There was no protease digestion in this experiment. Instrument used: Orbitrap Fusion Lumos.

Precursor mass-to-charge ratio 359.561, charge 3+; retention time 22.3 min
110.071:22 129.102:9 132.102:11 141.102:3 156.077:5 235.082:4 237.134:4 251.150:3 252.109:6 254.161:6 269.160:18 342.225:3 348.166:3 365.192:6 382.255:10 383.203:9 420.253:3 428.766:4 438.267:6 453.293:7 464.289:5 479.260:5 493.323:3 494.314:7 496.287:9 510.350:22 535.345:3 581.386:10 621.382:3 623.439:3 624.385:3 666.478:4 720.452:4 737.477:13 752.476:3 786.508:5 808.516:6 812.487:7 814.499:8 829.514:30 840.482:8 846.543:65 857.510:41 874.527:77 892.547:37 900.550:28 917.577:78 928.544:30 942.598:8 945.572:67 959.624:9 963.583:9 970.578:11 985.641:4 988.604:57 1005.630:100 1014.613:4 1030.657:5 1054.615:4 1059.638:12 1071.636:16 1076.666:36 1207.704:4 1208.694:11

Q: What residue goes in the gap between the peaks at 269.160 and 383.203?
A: Observed difference: 114.043. Matching residue: asparagine (N). Residue mass: 114.043.

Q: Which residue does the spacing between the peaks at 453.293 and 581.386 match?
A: gap=128.093; residue=lysine (K); residue mass=128.095

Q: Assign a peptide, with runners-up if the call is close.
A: APRKKLNHL
Confidence: 0.99
Not ruled out: -

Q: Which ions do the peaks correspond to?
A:
- y1 +L, 132.102
- y2 +H, 269.160
- y3 +N, 383.203
- y4 +L, 496.287
- y5 +K, 624.385
- y6 +K, 752.476
- y8 +PR, 1005.630
- b4, 453.293
- b5 +K, 581.386
- b7 +LN, 808.516
- b8 +H, 945.572
- y2-H2O, 251.150
- y3-H2O, 365.192
- y4-NH3, 479.260
- y8-NH3, 988.604
- b8-NH3, 928.544
- b8-H2O^2+, 464.289
- a2, 141.102
- a8, 917.577
- prec, 1076.666
- int(PRK), 382.255
- int(PRKK), 510.350
- int(PRKKLN), 737.477
- H immonium, 110.071

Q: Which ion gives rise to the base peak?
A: m/z 1005.630, ion y8, the last 8 residues (PRKKLNHL), charge 1+.

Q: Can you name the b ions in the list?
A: b4, b5, b7 and b8.

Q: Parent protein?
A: Condensin-2 complex subunit G2 (NCAPG2, Q86XI2), residues 780 to 788.